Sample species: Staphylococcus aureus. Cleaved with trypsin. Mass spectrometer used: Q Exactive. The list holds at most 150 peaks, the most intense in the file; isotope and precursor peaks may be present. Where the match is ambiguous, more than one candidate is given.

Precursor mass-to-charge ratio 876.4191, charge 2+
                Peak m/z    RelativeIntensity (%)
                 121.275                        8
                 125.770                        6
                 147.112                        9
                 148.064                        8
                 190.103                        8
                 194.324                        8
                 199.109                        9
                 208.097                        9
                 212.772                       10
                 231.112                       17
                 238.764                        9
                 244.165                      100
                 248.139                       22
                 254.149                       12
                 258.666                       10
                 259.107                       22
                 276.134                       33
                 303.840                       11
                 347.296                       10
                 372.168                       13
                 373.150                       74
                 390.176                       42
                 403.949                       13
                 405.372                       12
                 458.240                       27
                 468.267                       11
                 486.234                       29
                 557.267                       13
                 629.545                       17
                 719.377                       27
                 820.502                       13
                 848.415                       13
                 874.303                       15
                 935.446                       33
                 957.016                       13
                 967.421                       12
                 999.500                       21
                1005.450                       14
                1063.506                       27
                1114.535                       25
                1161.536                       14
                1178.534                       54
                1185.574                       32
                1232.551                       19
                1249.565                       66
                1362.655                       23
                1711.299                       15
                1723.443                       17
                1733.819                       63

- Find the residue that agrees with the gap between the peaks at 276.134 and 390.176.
  Observed 114.042, residue mass 114.043, matched to asparagine (N).

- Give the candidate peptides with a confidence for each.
  QFNLADQSESQM(ox)IPK
Estimated confidence: confident, 99%

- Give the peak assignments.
  147.112 y1, 244.165 y2, 719.377 y6, 848.415 y7, 935.446 y8, 1063.506 y9, 1178.534 y10, 1249.565 y11, 1362.655 y12, 276.134 b2, 390.176 b3, 1114.535 y10-CH4SO, 1185.574 y11-CH4SO, 1232.551 y11-NH3, 259.107 b2-NH3, 372.168 b3-H2O, 373.150 b3-NH3, 486.234 b4-NH3, 557.267 b5-NH3, 248.139 a2

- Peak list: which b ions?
  b2 and b3.

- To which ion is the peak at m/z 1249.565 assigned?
  Ion y11 is the peak at m/z 1249.565: the last 11 residues (ADQSESQMIPK), charge 1+.

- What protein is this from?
  HTH-type transcriptional regulator SarS (sarS, Q7A2Y8), residues 117 to 131.